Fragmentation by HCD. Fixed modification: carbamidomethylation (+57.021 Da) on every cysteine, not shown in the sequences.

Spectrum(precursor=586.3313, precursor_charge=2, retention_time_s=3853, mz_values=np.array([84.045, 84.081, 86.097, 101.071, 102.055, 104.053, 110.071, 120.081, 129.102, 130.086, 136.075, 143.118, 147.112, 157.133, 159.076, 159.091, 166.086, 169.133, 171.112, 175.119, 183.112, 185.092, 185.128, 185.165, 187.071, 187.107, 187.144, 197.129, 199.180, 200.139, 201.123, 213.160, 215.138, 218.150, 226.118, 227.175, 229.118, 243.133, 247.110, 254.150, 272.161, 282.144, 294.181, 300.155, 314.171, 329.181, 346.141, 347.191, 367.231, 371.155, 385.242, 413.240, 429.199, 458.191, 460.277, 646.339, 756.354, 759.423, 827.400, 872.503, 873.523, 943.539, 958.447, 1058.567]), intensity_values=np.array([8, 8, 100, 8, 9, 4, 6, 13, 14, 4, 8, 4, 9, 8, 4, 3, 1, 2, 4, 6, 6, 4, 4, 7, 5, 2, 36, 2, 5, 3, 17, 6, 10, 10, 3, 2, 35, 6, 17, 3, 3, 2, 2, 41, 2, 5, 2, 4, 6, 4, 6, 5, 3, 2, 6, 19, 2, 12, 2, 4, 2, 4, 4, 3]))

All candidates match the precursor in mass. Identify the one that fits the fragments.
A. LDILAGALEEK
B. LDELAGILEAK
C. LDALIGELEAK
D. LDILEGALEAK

Answer: C
Matches among the b and y ions: 5 for A, 7 for B, 12 for C and 7 for D.

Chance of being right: 99%
Matched peaks:
* 147.112 = y1
* 218.150 = y2
* 347.191 = y3
* 460.277 = y4
* 646.339 = y6
* 759.423 = y7
* 872.503 = y8
* 943.539 = y9
* 1058.567 = y10
* 229.118 = b2
* 300.155 = b3
* 413.240 = b4
* 129.102 = y1-H2O
* 130.086 = y1-NH3
* 200.139 = y2-H2O
* 329.181 = y3-H2O
* 282.144 = b3-H2O
* 201.123 = a2
* 272.161 = a3
* 385.242 = a4
* 143.118 = IG-CO internal
* 157.133 = AL-CO internal
* 159.076 = DA-CO internal
* 171.112 = IG internal
* 185.128 = AL internal
* 187.071 = DA internal
* 199.180 = LI-CO internal
* 215.138 = EL-CO internal
* 227.175 = LI internal
* 243.133 = EL internal
* 314.171 = LEA internal
* 429.199 = GELE internal
* 84.045 = imm E-H2O
* 84.081 = imm K-NH3
* 86.097 = imm L/I
* 102.055 = imm E